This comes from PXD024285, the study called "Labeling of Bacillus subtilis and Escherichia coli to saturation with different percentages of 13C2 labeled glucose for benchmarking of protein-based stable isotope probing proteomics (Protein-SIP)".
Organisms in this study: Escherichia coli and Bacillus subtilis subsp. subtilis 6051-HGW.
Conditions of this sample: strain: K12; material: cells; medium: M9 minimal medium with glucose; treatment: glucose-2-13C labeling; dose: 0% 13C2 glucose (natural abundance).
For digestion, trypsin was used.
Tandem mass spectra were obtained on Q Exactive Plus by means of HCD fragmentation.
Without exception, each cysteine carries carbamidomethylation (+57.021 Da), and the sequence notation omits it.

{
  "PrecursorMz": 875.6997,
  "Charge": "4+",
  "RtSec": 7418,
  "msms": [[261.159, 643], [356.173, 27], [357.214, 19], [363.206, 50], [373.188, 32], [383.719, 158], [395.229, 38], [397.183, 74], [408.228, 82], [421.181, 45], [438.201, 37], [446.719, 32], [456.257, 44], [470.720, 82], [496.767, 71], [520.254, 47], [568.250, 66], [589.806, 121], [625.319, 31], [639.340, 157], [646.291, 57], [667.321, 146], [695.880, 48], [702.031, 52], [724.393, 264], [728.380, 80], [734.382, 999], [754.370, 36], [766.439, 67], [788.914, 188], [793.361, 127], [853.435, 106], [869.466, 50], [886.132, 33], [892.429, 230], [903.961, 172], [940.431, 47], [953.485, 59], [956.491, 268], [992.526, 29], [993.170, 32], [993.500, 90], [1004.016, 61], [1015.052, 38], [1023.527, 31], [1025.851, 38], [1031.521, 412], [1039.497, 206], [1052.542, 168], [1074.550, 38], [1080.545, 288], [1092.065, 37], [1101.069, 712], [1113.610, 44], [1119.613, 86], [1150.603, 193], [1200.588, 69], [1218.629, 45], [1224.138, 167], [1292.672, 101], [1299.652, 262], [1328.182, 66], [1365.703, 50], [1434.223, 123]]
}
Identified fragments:
456.257	y4
383.719	y7(2+) +GPR
992.526	y9 +PE
496.767	y9(2+)
589.806	y10(2+) +W
639.340	y11(2+) +V
695.880	y12(2+) +I
724.393	y13(2+) +G
788.914	y14(2+) +E
853.435	y15(2+) +E
903.961	y16(2+) +T
953.485	y17(2+) +V
1004.016	y18(2+) +T
1052.542	y19(2+) +P
702.031	y19(3+)
1101.069	y20(2+) +P
734.382	y20(3+)
1150.603	y21(2+) +V
1224.138	y22(2+) +F
1292.672	y23(2+) +H
1328.182	y24(2+) +A
1434.223	y26(2+) +PD
956.491	y26(3+)
1031.521	y28(3+) +PQ
1080.545	y29(3+) +F
261.159	b2 +LF
408.228	b3 +F
1200.588	b10
1299.652	b11 +V
1092.065	y20-H2O(2+)
356.173	internal AHF
373.188	internal FPQ
395.229	internal VPPT
421.181	internal PDAH
438.201	internal PQPD
520.254	internal FFPQ
568.250	internal PDAHF
625.319	internal PPTVTE
646.291	internal PQPDAH
667.321	internal PDAHFV
Assignment: LFFPQPDAHFVPPTVTEEGIVWPEGPRPPSR [very strong]
Mods: none
Molecular formula: C165H239N41O44
Calculated mass: 3498.7725 Da
Mass error: -0.8 ppm
Share of listed intensity explained: 80%
Bonds covered: 21 of 30
Source protein: NADPH-dependent ferric-chelate reductase (yqjH, Q46871)
Position in protein: 56-86
Stretches of unproven order: L1-F2, P4-Q5, P6-D7, P23-E24, G25-R27, P28-R31